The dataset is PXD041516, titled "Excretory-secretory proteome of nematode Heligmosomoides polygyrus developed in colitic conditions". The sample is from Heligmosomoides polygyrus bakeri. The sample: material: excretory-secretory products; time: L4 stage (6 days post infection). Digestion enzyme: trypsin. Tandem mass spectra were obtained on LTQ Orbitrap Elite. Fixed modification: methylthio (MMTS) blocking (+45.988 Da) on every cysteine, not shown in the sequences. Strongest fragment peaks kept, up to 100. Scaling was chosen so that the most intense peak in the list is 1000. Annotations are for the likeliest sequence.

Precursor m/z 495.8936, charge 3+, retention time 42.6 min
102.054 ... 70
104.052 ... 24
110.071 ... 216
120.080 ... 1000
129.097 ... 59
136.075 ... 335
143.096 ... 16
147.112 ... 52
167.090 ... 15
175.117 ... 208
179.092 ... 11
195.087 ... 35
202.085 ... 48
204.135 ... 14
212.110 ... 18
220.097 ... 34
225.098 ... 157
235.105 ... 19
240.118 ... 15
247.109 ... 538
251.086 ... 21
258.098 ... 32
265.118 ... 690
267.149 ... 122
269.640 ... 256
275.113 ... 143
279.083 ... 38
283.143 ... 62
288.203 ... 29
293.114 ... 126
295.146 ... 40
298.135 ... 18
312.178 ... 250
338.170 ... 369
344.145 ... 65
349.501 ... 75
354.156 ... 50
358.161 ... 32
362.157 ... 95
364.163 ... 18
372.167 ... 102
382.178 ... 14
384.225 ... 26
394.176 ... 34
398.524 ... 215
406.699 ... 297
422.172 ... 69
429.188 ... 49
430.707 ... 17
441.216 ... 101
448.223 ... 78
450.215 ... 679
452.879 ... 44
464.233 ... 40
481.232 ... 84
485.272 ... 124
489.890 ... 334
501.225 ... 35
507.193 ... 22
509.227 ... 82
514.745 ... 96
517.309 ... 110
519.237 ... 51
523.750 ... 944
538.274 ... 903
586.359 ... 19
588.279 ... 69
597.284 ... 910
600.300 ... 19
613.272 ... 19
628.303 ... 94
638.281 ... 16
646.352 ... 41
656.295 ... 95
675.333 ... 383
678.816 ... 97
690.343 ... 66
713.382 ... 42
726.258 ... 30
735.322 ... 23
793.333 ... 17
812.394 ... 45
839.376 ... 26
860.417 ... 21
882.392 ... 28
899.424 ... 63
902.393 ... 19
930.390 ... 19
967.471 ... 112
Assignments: 175.117 y1 | 312.178 y2 | 441.216 y3 | 538.274 y4 | 269.640 y4++ | 675.333 y5 | 338.170 y5++ | 812.394 y6 | 406.699 y6++ | 899.424 y7 | 450.215 y7++ | 523.750 y8++ | 349.501 y8+++ | 597.284 y9++ | 398.524 y9+++ | 678.816 y10++ | 452.879 y10+++ | 293.114 b2 | 212.110 y3-H2O++ | 882.392 y7-NH3 | 514.745 y8-H2O++ | 588.279 y9-H2O++ | 422.172 b3-H2O | 793.333 b6-H2O | 930.390 b7-H2O | 102.054 a1 | 265.118 a2 | 489.890 p-H2O+++ | 225.098 SH internal | 267.149 FF-CO internal | 295.146 FF internal | 344.145 SHH-H2O internal | 354.156 FSH-H2O internal | 362.157 SHH internal | 364.163 HPE internal | 372.167 FSH internal | 382.178 FFS internal | 501.225 HHPE internal | 509.227 FSHH internal | 519.237 FFSH internal | 110.071 Imm-H | 120.080 Imm-F | 136.075 Imm-Y
Peptide call: EYFFSHHPEHR (0.99)
Calculated monoisotopic mass: 1484.6585 Da
Bonds covered: 10 of 10
Protein: Myoglobin-1 (myb-1, G3C8V8)
Protein positions: 52-62
Neutral mass: 1484.659 Da
Termini: one end was not made by the enzyme